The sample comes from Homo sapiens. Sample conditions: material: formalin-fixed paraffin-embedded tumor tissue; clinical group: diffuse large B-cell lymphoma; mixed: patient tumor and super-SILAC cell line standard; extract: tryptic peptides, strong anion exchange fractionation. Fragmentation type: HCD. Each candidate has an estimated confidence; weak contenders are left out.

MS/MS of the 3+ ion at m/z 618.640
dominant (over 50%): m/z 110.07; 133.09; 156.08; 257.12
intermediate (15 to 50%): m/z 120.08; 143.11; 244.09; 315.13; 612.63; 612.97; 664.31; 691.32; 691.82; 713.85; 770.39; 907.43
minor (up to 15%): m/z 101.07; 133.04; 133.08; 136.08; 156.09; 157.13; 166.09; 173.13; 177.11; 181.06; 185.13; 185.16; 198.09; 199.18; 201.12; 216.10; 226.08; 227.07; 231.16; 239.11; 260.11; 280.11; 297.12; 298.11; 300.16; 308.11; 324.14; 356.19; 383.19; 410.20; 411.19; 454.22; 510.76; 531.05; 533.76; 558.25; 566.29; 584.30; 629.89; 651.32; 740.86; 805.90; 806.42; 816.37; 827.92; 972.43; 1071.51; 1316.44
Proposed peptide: QDALVC(cam)FLHWEVVTH
Certainty: 99%
Lower-ranked matches: nothing close
Theoretical neutral mass: 1852.8930 Da
Protein: Proteasome inhibitor PI31 subunit (PSMF1, Q92530)
Protein positions: 19-33
Precursor neutral mass: 1852.898 Da
Residues the ladder does not order: Q1-D2, C6-F7, E11-V12
Fragment matches:
ion	m/z
a1	101.07
immonium H	110.07
immonium F	120.08
immonium C(cam)	133.04
y1	156.08
internal AL-CO	157.13
internal VT-CO	173.13
internal AL	185.13
internal VT	201.12
a2	216.10
b2-H2O	226.08
b2-NH3	227.07
y2-H2O	239.11
b2	244.09
y2	257.12
internal VC(cam)	260.11
internal C(cam)F-CO	280.11
b3-H2O	297.12
b3-NH3	298.11
internal DAL	300.16
internal C(cam)F	308.11
b3	315.13
internal HW	324.14
y3	356.19
b4-H2O	410.20
b4-NH3	411.19
y7^2	454.22
y8^2	510.76
b9-H2O^2	533.76
y5-H2O	566.29
y5	584.30
prec-H2O^3	612.63
prec-NH3^3	612.97
y10^2	664.31
b11-H2O^2	691.32
b11-NH3^2	691.82
y11^2	713.85
b12-H2O^2	740.86
y6	770.39
y13^2	805.90
b7-H2O	816.37
y7	907.43